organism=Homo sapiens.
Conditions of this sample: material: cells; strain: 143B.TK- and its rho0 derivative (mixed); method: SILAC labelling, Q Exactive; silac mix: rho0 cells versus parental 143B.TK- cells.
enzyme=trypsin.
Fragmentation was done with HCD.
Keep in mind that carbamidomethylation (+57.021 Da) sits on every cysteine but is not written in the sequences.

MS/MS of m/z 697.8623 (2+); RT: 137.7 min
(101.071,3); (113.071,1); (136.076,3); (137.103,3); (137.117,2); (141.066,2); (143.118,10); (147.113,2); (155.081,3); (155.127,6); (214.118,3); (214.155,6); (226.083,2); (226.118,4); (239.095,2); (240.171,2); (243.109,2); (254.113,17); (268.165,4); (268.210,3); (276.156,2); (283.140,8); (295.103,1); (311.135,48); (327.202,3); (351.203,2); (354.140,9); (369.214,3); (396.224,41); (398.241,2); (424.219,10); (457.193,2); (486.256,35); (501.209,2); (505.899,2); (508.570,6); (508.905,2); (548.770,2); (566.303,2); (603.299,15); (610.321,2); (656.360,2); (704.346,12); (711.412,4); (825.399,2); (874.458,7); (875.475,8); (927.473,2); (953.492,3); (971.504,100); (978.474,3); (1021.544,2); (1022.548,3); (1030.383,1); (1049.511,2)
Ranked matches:
* [-17.0265]-QAAGIPGITPTEEK, 0.99
Chemical formula: C61H99N15O22 | Precursor error: +0.8 ppm | Share of listed intensity explained: 74% | Protein: Cytochrome P450 20A1 (CYP20A1, Q6UW02) | Protein positions: 28-41 | Organism: Homo sapiens | Observed mass: 1393.710 Da
Fragment annotation:
Imm-Q 101.071
y1 147.113
a2 155.081
a3 226.118
b3 254.113
int. GIP 268.165
y2 276.156
a4 283.140
b4 311.135
int. PGIT 369.214
a5 396.224
b5 424.219
int. PTEE 457.193
y9++ 486.256
y5 603.299
y6 704.346
y8 874.458
y9-H2O 953.492
y9 971.504